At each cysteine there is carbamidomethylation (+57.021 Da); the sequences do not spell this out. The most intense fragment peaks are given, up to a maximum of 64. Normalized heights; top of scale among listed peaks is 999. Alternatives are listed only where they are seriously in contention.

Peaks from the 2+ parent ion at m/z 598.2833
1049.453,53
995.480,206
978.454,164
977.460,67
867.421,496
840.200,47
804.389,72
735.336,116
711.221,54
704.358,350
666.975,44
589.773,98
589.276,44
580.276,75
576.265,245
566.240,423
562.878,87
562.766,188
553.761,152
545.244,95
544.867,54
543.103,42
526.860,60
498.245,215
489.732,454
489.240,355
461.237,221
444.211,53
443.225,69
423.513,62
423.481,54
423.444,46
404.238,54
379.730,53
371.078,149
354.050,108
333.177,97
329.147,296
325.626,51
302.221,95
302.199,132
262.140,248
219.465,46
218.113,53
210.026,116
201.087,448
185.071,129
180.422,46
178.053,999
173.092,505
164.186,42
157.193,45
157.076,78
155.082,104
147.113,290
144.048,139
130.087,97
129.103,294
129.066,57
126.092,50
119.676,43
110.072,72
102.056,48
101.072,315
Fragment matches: 147.113 is y1 +K | 262.140 is y2 +D | 333.177 is y3 +A | 461.237 is y4 +Q | 576.265 is y5 +D | 704.358 is y6 +K | 867.421 is y7 +Y | 995.480 is y8 +Q | 498.245 is y8²⁺ | 562.766 is y9²⁺ +E | 201.087 is b2 +AE | 329.147 is b3 +Q | 735.336 is b6 +YKD | 1049.453 is b9 +QAD | 129.103 is y1-H2O | 130.087 is y1-NH3 | 443.225 is y4-H2O | 444.211 is y4-NH3 | 977.460 is y8-H2O | 978.454 is y8-NH3 | 489.240 is y8-H2O²⁺ | 489.732 is y8-NH3²⁺ | 553.761 is y9-H2O²⁺ | 173.092 is a2 | 589.276 is precursor-H2O²⁺ | 589.773 is precursor-NH3²⁺ | 101.072 is immonium Q | 102.056 is immonium E
Peptide call: AEQYKDQADK
Match confidence: 99%
Mods: none; Formula: C50H78N14O20; Monoisotopic mass: 1194.5517 Da; Cleavages seen: 9 of 9; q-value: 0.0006; Protein: Myosin-9 (MYH9, P35579); Residues: 1858-1867; Precursor neutral mass: 1194.552 Da; Cleavage: one end was not made by the enzyme; Order not shown by the fragments: none

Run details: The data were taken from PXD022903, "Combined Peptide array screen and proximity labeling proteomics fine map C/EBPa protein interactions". In terms of species, the sample is from Homo sapiens. The study maps protein interactions of the transcription factor C/EBPα in myeloid cells, combining peptide array pulldowns (PRISMA) with BioID proximity labeling. In BioID, NB4 cells expressing doxycycline-inducible C/EBPα fused to the BirA* biotin ligase (isoforms p42, p30, and an arginine-to-leucine mutant of p30) are compared with cells expressing the ligase only or with non-induced cells. Sample details: strain: NB4; material: cells; extract: neutravidin pulldown of biotinylated proteins; method: BioID, label-free DDA, Q Exactive HF-X. The protein sample was treated with trypsin for digestion. Fragmentation used: HCD.